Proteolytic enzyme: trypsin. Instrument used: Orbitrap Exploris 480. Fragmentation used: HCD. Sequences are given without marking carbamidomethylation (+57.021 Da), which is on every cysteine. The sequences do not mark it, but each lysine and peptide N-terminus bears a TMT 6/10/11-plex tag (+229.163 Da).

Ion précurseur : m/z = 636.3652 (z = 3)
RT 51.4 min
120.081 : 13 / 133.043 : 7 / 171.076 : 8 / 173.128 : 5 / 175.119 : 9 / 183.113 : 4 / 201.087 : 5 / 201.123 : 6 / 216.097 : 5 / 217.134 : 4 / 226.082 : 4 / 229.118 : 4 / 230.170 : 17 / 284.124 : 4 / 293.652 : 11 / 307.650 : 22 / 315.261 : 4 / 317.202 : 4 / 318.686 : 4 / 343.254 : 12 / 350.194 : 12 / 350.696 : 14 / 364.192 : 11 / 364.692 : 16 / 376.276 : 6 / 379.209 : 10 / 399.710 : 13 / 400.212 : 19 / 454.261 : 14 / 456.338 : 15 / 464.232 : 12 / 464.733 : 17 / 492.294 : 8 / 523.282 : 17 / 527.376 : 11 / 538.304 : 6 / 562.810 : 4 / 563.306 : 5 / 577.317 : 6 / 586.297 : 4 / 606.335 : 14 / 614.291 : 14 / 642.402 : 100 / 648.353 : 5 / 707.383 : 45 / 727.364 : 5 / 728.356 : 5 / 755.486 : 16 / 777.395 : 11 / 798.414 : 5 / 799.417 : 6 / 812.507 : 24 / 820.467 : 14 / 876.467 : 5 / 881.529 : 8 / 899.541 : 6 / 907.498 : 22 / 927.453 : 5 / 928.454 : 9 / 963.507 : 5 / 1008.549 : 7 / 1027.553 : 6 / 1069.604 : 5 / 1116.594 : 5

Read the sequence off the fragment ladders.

A neutral mass of 1906.074 Da follows from the precursor at m/z 636.3652 with charge 3+.

y series read C-terminus first; origin at water plus a proton (19.018):
y1 175.119: +156.101 = R
y3 379.209: +204.090 = maybe F + G; order not shown
y4 492.294: +113.085 = L/I
y5 606.335: +114.041 = N
y6 707.383: +101.048 = T
y7 820.467: +113.084 = L/I
y8 907.498: +87.031 = S
y9 1008.549: +101.051 = T
Gap from the last y ion to MH+: 898.53 = residues left unassigned

b ladder (N-terminus first), start = proton (1.007):
b1 343.254: +342.247 = L/I with the terminal +229.16
b2 456.338: +113.084 = L/I
b3 527.376: +71.038 = A
b4 642.402: +115.026 = D
b5 755.486: +113.084 = L/I
b6 812.507: +57.021 = G
b7 899.541: +87.034 = S

Result: LLADLGSTSLTNL[204.090]R, incomplete where a mass is shown. L stands for leucine or isoleucine, which have the same mass.

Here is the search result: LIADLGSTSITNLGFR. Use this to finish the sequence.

204.090 = GF (calculated 204.090)
The peptide's calculated mass is 1906.073 Da.

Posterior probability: 99%
What each peak is: {"F immonium": 120.081, "internal SI-CO": 173.128, "y1+": 175.119, "internal SI-H2O": 183.113, "internal SI": 201.123, "internal TN": 216.097, "internal DL": 229.118, "whole tag": 230.170, "a1+": 315.261, "b1+": 343.254, "y3+": 379.209, "b2+": 456.338, "y4+": 492.294, "b3+": 527.376, "y5+": 606.335, "b4+": 642.402, "y6+": 707.383, "b5+": 755.486, "b6+": 812.507, "y7+": 820.467, "b7-H2O+": 881.529, "b7+": 899.541, "y8+": 907.498, "y9+": 1008.549, "b9-H2O+": 1069.604}